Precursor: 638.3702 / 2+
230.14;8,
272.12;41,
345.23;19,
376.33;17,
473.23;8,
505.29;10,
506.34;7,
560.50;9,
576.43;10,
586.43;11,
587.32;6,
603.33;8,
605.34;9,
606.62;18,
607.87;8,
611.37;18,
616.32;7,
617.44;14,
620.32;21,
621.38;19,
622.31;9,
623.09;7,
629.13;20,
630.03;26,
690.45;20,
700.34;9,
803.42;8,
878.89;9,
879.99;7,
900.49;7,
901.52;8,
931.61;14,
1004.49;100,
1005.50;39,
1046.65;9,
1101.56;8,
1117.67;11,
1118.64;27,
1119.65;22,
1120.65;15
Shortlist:
1) [TMT6plex]-DQINAEK[TMT6plex], 99%
Mods: a TMT 6/10/11-plex tag on the N-terminus and a TMT 6/10/11-plex tag on K7
Chemical formula: C49[13C]8H96N12[15N]2O18
Calculated monoisotopic mass: 1274.7236 Da
Protein match: Zinc finger protein 638 (ZNF638, Q14966)
Location: 1424-1430
Residues whose order the peaks leave open: none
Assignments: 345.23 is b1+; 376.33 is y1+; 473.23 is b2+; 505.29 is y2+; 576.43 is y3+; 586.43 is b3+; 690.45 is y4+; 700.34 is b4+; 803.42 is y5+; 900.49 is b6+; 931.61 is y6+

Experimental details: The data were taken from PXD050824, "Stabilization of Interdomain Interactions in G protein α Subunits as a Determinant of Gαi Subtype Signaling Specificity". Biological source: Homo sapiens. Digestion of the proteins employed trypsin. The mass spectrometer used was Orbitrap Fusion, with CID as the fragmentation method. Expect fragment mass errors of up to 0.5 m/z.